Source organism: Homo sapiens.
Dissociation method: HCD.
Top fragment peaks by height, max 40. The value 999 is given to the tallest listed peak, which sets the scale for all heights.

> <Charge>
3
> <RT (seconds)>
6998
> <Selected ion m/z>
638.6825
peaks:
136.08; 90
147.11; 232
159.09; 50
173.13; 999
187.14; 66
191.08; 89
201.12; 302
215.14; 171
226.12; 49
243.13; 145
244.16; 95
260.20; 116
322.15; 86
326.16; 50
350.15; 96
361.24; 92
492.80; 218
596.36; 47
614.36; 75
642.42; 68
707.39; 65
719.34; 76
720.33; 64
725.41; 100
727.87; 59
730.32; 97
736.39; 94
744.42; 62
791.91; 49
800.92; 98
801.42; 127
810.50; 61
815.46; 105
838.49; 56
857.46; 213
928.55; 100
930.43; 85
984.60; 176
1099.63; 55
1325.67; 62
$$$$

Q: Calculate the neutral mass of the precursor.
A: Neutral mass: 1913.026 Da; formula: (m/z − 1.00728) × 3.

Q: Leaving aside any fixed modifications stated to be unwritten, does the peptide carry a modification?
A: No modification to report.

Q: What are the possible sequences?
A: SILEEDKDWRPAITIK (confidence 99%)

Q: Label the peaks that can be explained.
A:
mz,ion
147.11,y1+
260.20,y2+
361.24,y3+
642.42,y6+
984.60,y8+
492.80,y8++
1099.63,y9+
614.36,y10++
736.39,y12++
800.92,y13++
857.46,y14++
201.12,b2+
930.43,b8+
791.91,y13-H2O++
173.13,a2+
187.14,internal IT-CO
215.14,internal IT
243.13,internal LE
159.09,immonium W
801.42,y13++ isotope

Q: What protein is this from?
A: SUMO-conjugating enzyme UBC9 (UBE2I, P63279), residues 95 to 110.

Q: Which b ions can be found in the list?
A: b2 and b8.